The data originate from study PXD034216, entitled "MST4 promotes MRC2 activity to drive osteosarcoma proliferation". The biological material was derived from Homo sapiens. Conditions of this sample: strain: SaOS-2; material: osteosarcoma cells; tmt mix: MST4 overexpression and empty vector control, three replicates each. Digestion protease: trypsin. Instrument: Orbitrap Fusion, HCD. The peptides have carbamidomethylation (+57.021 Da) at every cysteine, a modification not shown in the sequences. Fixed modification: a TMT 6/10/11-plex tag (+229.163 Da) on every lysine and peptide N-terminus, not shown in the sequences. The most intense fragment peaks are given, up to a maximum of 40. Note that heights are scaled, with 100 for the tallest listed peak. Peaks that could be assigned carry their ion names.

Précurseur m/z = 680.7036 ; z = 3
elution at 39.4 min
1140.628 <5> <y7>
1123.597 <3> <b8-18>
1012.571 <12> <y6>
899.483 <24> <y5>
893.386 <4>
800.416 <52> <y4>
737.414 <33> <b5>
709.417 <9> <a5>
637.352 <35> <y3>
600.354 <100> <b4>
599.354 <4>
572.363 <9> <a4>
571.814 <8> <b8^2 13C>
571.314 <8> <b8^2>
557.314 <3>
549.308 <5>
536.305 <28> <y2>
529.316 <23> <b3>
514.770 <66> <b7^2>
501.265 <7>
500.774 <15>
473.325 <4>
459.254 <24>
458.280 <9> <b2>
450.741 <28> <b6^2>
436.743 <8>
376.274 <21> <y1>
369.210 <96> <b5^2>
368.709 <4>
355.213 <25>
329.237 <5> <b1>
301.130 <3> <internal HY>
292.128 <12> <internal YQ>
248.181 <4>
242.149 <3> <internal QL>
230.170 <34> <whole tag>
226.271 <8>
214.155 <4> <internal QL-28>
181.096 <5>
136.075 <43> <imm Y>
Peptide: VEAAHYQLVYTCK, 99%
Error: -1.3 ppm
Intensity explained: 85%
Backbone bonds with an ion: 12 of 12
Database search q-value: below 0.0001
Protein: DNL-type zinc finger protein (DNLZ, Q5SXM8)
Neutral mass: 2039.089 Da